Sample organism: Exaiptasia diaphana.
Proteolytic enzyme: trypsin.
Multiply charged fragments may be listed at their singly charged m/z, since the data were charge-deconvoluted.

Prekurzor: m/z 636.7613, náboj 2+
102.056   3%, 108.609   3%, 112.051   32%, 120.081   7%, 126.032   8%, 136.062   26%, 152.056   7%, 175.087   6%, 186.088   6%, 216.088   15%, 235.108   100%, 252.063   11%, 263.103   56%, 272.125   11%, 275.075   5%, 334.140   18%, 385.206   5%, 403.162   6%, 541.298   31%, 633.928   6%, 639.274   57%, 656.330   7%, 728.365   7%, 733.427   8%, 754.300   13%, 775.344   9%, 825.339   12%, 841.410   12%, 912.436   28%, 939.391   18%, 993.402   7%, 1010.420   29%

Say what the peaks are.
m/z 639.274: y5+
m/z 754.300: y6+
m/z 825.339: y7+
m/z 939.391: y8+
m/z 1010.420: y9+
m/z 263.103: b2+
m/z 334.140: b3+
m/z 541.298: y5-H3PO4+
m/z 656.330: y6-H3PO4+
m/z 841.410: y8-H3PO4+
m/z 912.436: y9-H3PO4+
m/z 993.402: y9-NH3+
m/z 235.108: a2+
m/z 186.088: internal-AN
m/z 120.081: immonium F

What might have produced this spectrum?
DFANADPLDS(+79.97)K
Probability correct: 99%
Alternative assignments: nothing close

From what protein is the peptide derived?
Serine/threonine-protein kinase tricornered (A0A913X624), residues 261 to 271.

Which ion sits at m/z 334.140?
The annotation at m/z 334.140 is b3+, which stands for the first 3 residues (DFA), charge 1+.

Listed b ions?
b2 and b3.

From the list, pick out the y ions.
y5, y6, y7, y8 and y9.